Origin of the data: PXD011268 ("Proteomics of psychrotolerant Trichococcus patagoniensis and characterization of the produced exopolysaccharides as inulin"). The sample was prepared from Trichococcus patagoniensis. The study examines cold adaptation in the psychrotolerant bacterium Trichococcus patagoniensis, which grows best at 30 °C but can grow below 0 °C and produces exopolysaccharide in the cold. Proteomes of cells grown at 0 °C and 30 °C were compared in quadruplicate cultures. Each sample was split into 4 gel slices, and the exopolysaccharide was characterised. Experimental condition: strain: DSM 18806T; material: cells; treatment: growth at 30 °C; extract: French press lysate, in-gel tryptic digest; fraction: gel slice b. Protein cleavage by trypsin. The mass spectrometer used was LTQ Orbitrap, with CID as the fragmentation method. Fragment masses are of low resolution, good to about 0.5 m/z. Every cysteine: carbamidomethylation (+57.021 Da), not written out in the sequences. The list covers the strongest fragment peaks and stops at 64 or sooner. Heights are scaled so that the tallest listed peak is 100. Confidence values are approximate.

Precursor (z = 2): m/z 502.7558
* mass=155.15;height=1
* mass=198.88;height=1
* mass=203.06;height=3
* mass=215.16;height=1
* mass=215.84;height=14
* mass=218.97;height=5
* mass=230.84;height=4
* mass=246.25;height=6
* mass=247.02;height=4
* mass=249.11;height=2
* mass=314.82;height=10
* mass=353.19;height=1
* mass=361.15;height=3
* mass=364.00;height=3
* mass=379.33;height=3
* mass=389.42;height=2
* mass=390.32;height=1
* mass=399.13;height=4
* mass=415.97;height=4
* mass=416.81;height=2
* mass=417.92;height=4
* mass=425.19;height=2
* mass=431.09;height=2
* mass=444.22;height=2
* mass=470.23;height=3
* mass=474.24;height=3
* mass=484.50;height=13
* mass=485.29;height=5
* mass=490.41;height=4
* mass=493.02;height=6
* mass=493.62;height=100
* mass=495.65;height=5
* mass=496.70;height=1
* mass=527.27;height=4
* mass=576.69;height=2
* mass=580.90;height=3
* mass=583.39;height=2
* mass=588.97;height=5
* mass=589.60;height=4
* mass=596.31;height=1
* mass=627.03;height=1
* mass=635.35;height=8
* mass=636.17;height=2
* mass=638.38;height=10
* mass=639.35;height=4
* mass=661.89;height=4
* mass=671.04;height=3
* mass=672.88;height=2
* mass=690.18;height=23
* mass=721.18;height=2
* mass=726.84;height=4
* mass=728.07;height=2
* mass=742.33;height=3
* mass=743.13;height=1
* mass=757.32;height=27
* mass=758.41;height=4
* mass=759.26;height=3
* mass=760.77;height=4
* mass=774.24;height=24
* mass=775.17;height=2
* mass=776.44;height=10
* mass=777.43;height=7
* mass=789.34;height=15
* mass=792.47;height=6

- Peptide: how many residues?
  The peptide is 9 residues long.

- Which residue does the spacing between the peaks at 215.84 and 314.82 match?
  Here the gap is 98.98, a match for valine (V) with its residue mass of 99.07.

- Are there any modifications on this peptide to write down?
  No modifications to list.

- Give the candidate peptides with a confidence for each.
  1. TNVTDLDAR - 99%

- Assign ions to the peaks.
  215.84 (b2); 314.82 (b3); 361.15 (y3); 399.13 (b4-NH3); 415.97 (b4); 474.24 (y4); 493.62 (parent-H2O^2); 690.18 (y6); 742.33 (b7-NH3); 789.34 (y7)

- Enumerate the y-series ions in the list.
  y3, y4, y6 and y7.

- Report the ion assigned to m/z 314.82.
  The peak at m/z 314.82 is the ion b3, which here means the first 3 residues (TNV), charge 1+.

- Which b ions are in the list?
  b2, b3 and b4.